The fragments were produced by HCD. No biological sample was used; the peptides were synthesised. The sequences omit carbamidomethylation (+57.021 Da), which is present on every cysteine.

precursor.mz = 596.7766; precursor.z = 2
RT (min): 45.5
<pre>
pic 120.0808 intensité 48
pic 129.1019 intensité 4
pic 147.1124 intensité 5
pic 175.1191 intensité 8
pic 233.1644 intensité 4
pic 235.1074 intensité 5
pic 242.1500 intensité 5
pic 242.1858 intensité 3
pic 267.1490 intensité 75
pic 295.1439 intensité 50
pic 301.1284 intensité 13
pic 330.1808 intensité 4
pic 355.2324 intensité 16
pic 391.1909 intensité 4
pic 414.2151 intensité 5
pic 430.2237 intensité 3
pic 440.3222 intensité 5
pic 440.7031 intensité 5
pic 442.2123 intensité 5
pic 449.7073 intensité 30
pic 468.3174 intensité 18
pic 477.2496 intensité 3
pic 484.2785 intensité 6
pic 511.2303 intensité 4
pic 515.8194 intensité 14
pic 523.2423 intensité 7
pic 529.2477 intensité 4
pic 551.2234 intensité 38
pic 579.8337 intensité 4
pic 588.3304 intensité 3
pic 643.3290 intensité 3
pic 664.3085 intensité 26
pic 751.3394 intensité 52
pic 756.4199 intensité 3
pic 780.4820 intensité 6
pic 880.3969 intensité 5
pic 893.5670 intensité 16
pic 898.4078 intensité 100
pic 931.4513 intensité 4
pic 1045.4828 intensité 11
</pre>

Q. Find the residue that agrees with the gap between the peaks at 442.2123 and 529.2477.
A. A gap of 87.0354 fits serine (S), residue mass 87.0320.

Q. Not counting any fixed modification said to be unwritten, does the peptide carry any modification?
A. No reportable modification.

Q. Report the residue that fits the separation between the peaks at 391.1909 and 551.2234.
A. A residue mass of 160.0306, that of cysteine (C) with carbamidomethylation, matches the observed gap of 160.0325.

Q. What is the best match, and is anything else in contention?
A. FFFSLCTDR
Chance of being right: 0.99

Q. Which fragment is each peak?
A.
- 898.41: y7
- 267.15: a2
- 751.34: y6
- 295.14: b2
- 120.08: F immonium
- 551.22: y4
- 449.71: y7^2
- 664.31: y5
- 1045.48: y8
- 175.12: y1
- 523.24: y8^2
- 440.70: y7-18^2
- 442.21: b3
- 414.22: a3
- 880.40: y7-18
- 235.11: int. FS
- 391.19: y3
- 511.23: b4-18
- 529.25: b4